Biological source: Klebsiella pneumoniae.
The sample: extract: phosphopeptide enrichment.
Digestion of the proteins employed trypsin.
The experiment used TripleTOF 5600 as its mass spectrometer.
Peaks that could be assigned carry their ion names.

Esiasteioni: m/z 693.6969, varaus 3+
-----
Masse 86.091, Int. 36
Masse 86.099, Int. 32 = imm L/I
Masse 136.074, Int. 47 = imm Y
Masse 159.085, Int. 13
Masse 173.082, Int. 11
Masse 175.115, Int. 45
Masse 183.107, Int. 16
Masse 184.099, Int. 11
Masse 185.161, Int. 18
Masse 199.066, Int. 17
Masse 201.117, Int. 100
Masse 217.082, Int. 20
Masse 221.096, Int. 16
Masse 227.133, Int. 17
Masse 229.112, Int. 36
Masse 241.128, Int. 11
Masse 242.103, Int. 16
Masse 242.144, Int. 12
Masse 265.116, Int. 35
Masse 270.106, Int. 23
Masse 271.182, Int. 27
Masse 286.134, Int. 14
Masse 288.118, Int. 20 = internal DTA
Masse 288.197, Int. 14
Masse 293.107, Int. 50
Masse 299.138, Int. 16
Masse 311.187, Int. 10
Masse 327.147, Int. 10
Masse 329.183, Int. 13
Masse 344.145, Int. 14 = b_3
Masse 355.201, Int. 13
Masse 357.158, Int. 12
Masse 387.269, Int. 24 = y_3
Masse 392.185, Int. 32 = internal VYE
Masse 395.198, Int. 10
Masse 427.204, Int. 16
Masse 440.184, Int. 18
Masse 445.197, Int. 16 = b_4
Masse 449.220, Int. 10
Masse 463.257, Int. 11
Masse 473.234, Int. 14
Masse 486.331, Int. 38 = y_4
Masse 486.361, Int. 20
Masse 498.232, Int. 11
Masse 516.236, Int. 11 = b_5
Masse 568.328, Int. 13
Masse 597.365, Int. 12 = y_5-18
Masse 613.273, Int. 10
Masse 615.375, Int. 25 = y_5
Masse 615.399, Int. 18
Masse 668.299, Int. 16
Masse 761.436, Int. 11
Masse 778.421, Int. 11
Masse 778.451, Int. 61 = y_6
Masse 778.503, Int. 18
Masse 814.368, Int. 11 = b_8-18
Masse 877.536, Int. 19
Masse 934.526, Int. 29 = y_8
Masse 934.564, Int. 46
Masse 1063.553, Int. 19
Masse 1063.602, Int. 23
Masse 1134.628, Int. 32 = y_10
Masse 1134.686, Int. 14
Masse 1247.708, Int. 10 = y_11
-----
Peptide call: DLDTASTQLAEGVYEVVLR
Match confidence: confident, 99%
Share of listed intensity explained: 30% | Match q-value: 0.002 | Source protein: Protein-export protein SecB (secB, A6TFK4) | Position in protein: 43-61 | Protein's organism: Klebsiella pneumoniae | Precursor neutral mass: 2078.069 Da | Termini: one end was not made by the enzyme